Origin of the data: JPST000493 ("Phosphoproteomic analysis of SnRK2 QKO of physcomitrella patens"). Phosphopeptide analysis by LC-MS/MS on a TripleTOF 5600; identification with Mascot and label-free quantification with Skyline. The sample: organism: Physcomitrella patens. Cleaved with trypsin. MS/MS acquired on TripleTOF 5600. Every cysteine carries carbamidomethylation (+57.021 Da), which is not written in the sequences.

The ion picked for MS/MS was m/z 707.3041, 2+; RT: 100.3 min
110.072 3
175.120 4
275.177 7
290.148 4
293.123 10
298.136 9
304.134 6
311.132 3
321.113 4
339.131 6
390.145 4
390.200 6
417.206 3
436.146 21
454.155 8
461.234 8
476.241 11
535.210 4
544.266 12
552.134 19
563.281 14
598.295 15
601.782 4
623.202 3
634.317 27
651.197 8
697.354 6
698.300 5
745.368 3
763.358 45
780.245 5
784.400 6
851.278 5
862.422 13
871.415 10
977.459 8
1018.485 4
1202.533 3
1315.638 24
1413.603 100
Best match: LDS(+79.97)FSSVHADGAK
Reliability: 99%
Other possibilities: none in contention
Modifications: phosphorylation on S3; Chemical formula: C57H89N16O24P; Calculated mass: 1412.5973 Da; Precursor error: -2.6 ppm; Bonds covered: 8 of 12; Neutral mass: 1412.594 Da; Order not fixed by the main ion series: L1-S3, G11-K13
Peak assignments:
m/z 110.072: imm H
m/z 275.177: y3
m/z 298.136: b3-H3PO4
m/z 390.200: y4
m/z 461.234: y5
m/z 544.266: y11-H3PO4 2+
m/z 598.295: y6
m/z 601.782: y12-H3PO4 2+
m/z 697.354: y7
m/z 698.300: p-H2O 2+
m/z 784.400: y8
m/z 871.415: y9
m/z 1018.485: y10
m/z 1202.533: y12-H3PO4
m/z 1413.603: p